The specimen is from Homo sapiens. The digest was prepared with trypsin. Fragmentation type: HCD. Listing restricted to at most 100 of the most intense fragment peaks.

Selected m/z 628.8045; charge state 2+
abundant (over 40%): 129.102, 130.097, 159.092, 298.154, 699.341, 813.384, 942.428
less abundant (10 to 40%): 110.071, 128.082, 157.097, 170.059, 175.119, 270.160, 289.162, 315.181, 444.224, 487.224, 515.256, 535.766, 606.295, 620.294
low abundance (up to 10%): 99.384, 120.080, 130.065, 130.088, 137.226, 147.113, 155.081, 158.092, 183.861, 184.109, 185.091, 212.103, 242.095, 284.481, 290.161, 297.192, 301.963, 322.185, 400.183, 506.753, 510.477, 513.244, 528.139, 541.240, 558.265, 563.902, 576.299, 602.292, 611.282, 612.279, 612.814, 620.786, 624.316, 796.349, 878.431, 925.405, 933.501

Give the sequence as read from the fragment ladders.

The precursor, m/z 628.8045 with charge state 2+, has neutral mass 1255.594 Da.

y ladder as read from the C-terminus, with water plus a proton (19.018) as the base:
y1 175.119: +156.101 = R
y2 289.162: +114.043 = N
y4 515.256: +226.094 = a gap, perhaps E + P
y5 602.292: +87.036 = S
y6 699.341: +97.049 = P
y7 813.384: +114.043 = N
y8 942.428: +129.044 = E
Last y ion to MH+: 314.17 = a gap, perhaps K + W

b series, read from the N-terminus, beginning at a proton (1.007):
b2 315.181: +314.174 = a gap, perhaps K + W
b3 444.224: +129.043 = E
b4 558.265: +114.041 = N

Combined: [314.174]ENPS[226.094]NR. These steps give only the mass of each gap.

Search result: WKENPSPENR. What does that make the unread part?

WK accounts for the 314.174 gap (calc. 314.174).
PE accounts for the 226.094 gap (calc. 226.095).
Whole peptide: calculated 1255.595 Da, measured 1255.594.

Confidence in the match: 0.99
Fragment assignments: y8 at 942.428, y6 at 699.341, b2-NH3 at 298.154, imm. W at 159.092, y7 at 813.384, b3 at 444.224, y9++ at 535.766, b2 at 315.181, PS-CO internal at 157.097, precursor-NH3++ at 620.294, y2 at 289.162, y4 at 515.256, y1 at 175.119, y8-NH3 at 925.405, b4 at 558.265, y5 at 602.292, y1-NH3 at 158.092, NP-CO internal at 184.109, NP internal at 212.103, b4-NH3 at 541.240, PS internal at 185.091